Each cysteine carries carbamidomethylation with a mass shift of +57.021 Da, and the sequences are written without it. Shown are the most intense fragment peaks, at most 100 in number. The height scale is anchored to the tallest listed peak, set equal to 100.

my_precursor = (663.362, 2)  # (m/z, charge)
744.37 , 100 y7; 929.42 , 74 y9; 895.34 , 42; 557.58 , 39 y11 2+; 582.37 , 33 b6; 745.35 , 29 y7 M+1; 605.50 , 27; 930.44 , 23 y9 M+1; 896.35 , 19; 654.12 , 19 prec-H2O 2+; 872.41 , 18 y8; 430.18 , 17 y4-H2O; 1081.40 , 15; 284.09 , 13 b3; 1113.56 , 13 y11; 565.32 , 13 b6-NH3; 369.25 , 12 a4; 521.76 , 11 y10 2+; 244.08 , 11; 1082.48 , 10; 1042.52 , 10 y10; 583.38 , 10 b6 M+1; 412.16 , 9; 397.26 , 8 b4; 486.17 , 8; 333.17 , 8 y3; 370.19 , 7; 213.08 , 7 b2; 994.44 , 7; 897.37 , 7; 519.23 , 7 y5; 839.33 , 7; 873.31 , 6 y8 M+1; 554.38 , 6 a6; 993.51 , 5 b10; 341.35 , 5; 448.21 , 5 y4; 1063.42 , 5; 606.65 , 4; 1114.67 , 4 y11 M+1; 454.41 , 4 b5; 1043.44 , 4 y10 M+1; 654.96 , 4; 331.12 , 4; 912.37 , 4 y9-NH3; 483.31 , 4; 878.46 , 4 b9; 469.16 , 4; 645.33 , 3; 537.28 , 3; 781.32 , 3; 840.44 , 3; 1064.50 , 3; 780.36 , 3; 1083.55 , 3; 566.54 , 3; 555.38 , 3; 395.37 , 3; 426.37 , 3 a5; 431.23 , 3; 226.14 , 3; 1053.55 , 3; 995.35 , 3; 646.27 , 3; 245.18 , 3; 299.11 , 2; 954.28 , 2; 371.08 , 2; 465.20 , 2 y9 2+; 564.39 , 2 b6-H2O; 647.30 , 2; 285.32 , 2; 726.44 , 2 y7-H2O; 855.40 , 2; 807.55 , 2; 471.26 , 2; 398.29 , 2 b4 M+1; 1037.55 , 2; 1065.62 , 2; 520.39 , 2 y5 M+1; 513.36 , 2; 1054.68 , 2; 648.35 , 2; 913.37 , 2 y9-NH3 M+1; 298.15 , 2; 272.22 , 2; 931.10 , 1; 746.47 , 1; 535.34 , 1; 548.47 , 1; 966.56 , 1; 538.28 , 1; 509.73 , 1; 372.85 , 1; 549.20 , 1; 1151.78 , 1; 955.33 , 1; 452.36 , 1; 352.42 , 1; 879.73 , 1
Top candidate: LVAIGQPQADGTR
Confidence: secure
Modifications: none | Chemical formula: C56H96N18O19 | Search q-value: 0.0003 | From protein: Pyruvate carboxylase (HNR31_000896, A0A7V9Z4Z8) | Location: 1030-1042 | Observed mass: 1324.709 Da | Order taken from the database: L1-V2, P7-Q8, G11-R13

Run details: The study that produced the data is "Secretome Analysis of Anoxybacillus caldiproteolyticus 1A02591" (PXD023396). Organism: Thermaerobacillus caldiproteolyticus. The sample: strain: 1A02591; material: culture supernatant (secretome); medium: casein medium (0.3% casein, 0.2% yeast extract, artificial seawater, pH 7.5); time: 12 h growth at 55°C; extract: TCA/acetone precipitated proteins, trypsin digest; genome: JAEILW000000000. Digestion protease: trypsin. Fragment spectra were generated by CID and measured on LTQ Orbitrap Elite. The fragment scans are low resolution (about ±0.5 m/z).